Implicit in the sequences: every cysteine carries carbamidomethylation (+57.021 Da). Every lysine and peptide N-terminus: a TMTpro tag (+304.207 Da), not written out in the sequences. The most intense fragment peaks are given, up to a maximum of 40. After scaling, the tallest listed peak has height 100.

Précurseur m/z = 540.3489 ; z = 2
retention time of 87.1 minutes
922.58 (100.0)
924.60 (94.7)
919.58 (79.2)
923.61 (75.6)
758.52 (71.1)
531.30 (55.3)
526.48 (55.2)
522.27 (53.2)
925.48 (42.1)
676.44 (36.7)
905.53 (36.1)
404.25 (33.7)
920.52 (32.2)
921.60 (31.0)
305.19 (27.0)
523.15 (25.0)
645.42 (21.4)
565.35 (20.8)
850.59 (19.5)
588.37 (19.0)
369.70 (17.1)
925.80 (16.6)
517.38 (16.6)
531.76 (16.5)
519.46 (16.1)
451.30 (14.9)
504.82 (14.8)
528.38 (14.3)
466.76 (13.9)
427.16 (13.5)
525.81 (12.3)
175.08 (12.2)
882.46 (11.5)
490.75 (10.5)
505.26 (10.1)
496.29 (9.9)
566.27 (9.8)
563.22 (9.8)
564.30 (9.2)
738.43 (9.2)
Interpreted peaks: 175.08 [y1], 563.22 [y5], 676.44 [y6], 404.25 [b1], 517.38 [b2], 588.37 [b3], 645.42 [b4], 758.52 [b5], 905.53 [b6], 305.19 [y2-NH3], 531.30 [parent-H2O(2+)]
Candidate sequences:
  VLAGIFR [99%]
Modifications: only the fixed ones
Chemical formula: C45[13C]7H87N11[15N]2O11
Mass error: +0.8 ppm
Explained intensity: 29%
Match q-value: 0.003
Source protein: DNA polymerase III epsilon subunit (KY5_2824, A0A291Q889)
Protein positions: 171-177
Residues the ladder does not order: none

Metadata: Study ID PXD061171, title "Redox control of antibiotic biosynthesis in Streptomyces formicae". The analysed material came from Streptomyces formicae. Recorded for this sample: material: whole-cell biomass; medium: SFM agar; time: 5 days growth. The peptides result from digestion with trypsin. Peptides were fragmented with CID and the spectra were recorded on Orbitrap Eclipse. Fragment masses are of low resolution, good to about 0.5 m/z.